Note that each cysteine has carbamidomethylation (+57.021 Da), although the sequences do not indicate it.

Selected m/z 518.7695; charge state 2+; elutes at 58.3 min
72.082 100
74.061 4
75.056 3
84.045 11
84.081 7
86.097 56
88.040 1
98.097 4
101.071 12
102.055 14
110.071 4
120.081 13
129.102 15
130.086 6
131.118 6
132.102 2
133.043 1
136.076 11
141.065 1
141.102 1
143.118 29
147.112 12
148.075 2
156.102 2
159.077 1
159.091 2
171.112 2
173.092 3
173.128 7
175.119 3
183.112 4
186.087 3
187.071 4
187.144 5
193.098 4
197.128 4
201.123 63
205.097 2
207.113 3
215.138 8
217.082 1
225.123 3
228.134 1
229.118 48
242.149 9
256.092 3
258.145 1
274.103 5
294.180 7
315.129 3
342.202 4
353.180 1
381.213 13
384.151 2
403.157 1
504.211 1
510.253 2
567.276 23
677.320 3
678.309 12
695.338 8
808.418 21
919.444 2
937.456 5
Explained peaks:
ion	m/z
y1 +K	147.112
y2 +F	294.180
y3 +S	381.213
y4 +E	510.253
y5 +G	567.276
y6 +Q	695.338
y7 +L	808.418
y8 +E	937.456
b2 +VE	229.118
b3 +L	342.202
y1-H2O	129.102
y1-NH3	130.086
y6-H2O	677.320
y6-NH3	678.309
y8-H2O	919.444
a2	201.123
int. GE-CO	159.077
int. QG	186.087
int. GE	187.071
int. ES	217.082
int. LQ	242.149
int. GES-H2O	256.092
int. GES	274.103
int. QGE	315.129
Imm-V	72.082
Imm-E-H2O	84.045
Imm-K-NH3	84.081
Imm-L/I	86.097
Imm-Q	101.071
Imm-E	102.055
Imm-F	120.081
Matches:
  VELQGESFK | firm, 99%
Modifications: none
Monoisotopic mass: 1035.5237 Da
Error: +0.7 ppm
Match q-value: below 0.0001

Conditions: The analysed material came from Danio rerio. Sample conditions: material: whole larvae; time: 6 days post fertilization. The sample was digested using trypsin. Instrument = Q Exactive.